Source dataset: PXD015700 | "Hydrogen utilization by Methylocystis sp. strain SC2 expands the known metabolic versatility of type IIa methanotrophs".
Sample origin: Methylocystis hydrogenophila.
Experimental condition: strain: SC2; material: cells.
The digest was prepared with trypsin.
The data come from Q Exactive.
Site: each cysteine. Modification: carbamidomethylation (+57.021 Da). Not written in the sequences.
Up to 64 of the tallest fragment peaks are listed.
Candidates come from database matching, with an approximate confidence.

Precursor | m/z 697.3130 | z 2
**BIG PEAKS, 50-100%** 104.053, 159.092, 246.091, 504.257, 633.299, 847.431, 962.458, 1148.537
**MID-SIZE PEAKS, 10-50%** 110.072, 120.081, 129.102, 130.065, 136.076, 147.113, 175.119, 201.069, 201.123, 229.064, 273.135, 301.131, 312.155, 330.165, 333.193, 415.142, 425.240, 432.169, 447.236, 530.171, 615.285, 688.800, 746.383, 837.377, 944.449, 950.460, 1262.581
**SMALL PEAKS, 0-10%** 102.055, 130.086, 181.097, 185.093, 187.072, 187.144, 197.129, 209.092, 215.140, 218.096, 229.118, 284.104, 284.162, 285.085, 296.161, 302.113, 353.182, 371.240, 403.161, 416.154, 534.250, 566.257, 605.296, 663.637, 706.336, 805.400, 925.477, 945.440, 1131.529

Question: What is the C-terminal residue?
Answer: Lysine, K.

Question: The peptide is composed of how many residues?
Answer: 11 residues in total.

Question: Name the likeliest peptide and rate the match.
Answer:
1. MNWDTIEGNWK, firm

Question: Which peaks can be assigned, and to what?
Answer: 147.113 is y1; 333.193 is y2; 447.236 is y3; 504.257 is y4; 633.299 is y5; 746.383 is y6; 847.431 is y7; 962.458 is y8; 1148.537 is y9; 1262.581 is y10; 246.091 is b2; 432.169 is b3; 129.102 is y1-H2O; 130.086 is y1-NH3; 615.285 is y5-H2O; 944.449 is y8-H2O; 945.440 is y8-NH3; 566.257 is y9-NH3^2; 229.064 is b2-NH3; 415.142 is b3-NH3; 530.171 is b4-NH3; 218.096 is a2; 688.800 is parent-NH3^2; 187.072 is EG internal; 187.144 is TI-CO internal; 197.129 is TI-H2O internal; 215.140 is TI internal; 273.135 is NW-CO internal; 301.131 is NW internal; 302.113 is WD internal; 312.155 is DTI-H2O internal; 330.165 is DTI internal; 403.161 is WDT internal; 416.154 is NWD internal; 102.055 is immonium E; 104.053 is immonium M; 159.092 is immonium W